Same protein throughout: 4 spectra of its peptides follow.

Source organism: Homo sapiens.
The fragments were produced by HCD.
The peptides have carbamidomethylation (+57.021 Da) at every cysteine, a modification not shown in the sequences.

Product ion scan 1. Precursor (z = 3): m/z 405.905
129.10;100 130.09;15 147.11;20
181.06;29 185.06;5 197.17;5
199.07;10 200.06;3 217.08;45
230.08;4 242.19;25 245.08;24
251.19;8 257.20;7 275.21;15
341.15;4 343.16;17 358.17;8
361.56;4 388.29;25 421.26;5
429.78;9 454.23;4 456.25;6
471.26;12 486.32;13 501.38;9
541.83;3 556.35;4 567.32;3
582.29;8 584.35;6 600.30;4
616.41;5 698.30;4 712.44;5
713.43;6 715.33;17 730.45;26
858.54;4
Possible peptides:
  DELKNDLLKK 99%
Ion assignments:
147.11  y1+
275.21  y2+
388.29  y3+
501.38  y4+
251.19  y4++
616.41  y5+
730.45  y6+
858.54  y7+
429.78  y7++
486.32  y8++
245.08  b2+
600.30  b5+
715.33  b6+
358.17  b6++
129.10  y1-H2O+
130.09  y1-NH3+
257.20  y2-H2O+
712.44  y6-H2O+
713.43  y6-NH3+
421.26  y7-NH3++
541.83  y9-H2O++
582.29  b5-H2O+
698.30  b6-NH3+
217.08  a2+
230.08  internal ND
242.19  internal LK
343.16  internal NDL
456.25  internal NDLL
471.26  internal LKND

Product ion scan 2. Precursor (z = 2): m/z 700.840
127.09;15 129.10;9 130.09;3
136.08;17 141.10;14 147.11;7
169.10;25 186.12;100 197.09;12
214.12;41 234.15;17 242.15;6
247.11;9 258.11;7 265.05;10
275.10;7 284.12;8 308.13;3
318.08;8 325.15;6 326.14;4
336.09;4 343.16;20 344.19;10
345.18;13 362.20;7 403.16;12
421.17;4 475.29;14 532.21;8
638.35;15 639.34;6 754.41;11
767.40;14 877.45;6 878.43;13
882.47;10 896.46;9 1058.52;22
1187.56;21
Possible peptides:
  NVEYQEYLQSK 99%
Ion assignments:
147.11  y1+
234.15  y2+
362.20  y3+
475.29  y4+
638.35  y5+
767.40  y6+
1058.52  y8+
1187.56  y9+
214.12  b2+
343.16  b3+
129.10  y1-H2O+
130.09  y1-NH3+
344.19  y3-H2O+
345.18  y3-NH3+
877.45  y7-H2O+
878.43  y7-NH3+
197.09  b2-NH3+
325.15  b3-H2O+
326.14  b3-NH3+
186.12  a2+
242.15  internal LQ
258.11  internal QE
403.16  internal EYQ-H2O
421.17  internal EYQ
136.08  Y immonium

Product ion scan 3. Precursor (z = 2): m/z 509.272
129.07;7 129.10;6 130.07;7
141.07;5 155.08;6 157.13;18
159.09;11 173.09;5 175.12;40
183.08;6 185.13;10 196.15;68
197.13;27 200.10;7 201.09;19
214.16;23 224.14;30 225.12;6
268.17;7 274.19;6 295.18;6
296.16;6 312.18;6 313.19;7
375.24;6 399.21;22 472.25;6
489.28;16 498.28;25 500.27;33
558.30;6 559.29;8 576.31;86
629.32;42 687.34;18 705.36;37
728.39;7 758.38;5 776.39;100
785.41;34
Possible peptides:
  QLAESNTVR 99%
Ion assignments:
175.12  y1+
274.19  y2+
375.24  y3+
489.28  y4+
576.31  y5+
705.36  y6+
776.39  y7+
313.19  b3+
472.25  y4-NH3+
558.30  y5-H2O+
559.29  y5-NH3+
687.34  y6-H2O+
758.38  y7-H2O+
224.14  b2-H2O+
225.12  b2-NH3+
295.18  b3-H2O+
296.16  b3-NH3+
214.16  a2+
500.27  p-H2O++
157.13  internal LA-CO
173.09  internal AE-CO
183.08  internal AE-H2O
185.13  internal LA
201.09  internal AE

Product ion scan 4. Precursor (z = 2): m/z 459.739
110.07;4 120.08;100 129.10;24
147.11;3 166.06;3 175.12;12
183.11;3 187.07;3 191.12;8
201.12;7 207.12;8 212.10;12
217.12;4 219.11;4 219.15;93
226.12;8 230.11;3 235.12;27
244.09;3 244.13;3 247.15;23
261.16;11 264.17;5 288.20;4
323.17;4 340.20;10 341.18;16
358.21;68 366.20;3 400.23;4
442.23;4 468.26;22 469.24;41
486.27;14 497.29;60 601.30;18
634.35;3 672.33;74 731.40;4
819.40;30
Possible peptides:
  VFADQPNK 99%
Ion assignments:
147.11  y1+
261.16  y2+
358.21  y3+
486.27  y4+
601.30  y5+
672.33  y6+
819.40  y7+
247.15  b2+
129.10  y1-H2O+
244.13  y2-NH3+
340.20  y3-H2O+
341.18  y3-NH3+
468.26  y4-H2O+
469.24  y4-NH3+
219.15  a2+
187.07  internal AD
191.12  internal FA-CO
212.10  internal PN
219.11  internal FA
226.12  internal QP
244.09  internal DQ
120.08  F immonium

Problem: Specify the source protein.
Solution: AMSH-like protease (STAMBPL1, Q96FJ0).

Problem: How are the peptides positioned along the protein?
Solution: DELKNDLLKK (119-128), NVEYQEYLQSK (130-140), VFADQPNK (225-232), QLAESNTVR (281-289).

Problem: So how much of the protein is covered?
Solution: A total of 38 of 436 residues (9%).